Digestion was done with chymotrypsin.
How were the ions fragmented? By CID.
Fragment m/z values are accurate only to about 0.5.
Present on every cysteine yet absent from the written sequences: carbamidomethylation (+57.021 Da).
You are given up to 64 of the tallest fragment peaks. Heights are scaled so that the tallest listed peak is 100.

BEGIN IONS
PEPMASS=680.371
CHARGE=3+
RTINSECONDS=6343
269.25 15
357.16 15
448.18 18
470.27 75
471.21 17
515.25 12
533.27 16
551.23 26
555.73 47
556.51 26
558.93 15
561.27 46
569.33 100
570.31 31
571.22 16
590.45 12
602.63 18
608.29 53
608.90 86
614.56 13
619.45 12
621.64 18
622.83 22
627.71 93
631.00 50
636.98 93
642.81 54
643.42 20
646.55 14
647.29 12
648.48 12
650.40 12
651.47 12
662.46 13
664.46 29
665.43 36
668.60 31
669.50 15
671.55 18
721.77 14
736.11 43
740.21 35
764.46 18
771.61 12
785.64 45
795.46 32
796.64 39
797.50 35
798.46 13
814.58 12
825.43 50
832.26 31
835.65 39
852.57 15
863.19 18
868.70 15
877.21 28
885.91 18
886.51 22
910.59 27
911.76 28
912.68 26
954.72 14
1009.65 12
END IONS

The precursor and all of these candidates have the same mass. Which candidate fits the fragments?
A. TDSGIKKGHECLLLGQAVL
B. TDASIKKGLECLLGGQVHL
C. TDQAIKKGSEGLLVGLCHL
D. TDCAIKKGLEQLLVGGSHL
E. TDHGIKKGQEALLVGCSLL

TDCAIKKGLEQLLVGGSHL, choice D. Looking at matched b and y ions, we get 4 for A, 7 for B, 9 for C, 16 for D and 4 for E.

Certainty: very strong
Marked peaks:
269.25 → y2
448.18 → b4
470.27 → y5
471.21 → y5 13C
551.23 → y6-H2O
558.93 → b10²⁺
561.27 → b5
569.33 → y6
570.31 → y6 13C
622.83 → b11²⁺
636.98 → b18³⁺
664.46 → y7-H2O
736.11 → b13²⁺
740.21 → y14²⁺
785.64 → b14²⁺
795.46 → y8
796.64 → y15²⁺
832.26 → y16²⁺
877.21 → b17-H2O²⁺
885.91 → b17²⁺
954.72 → b18²⁺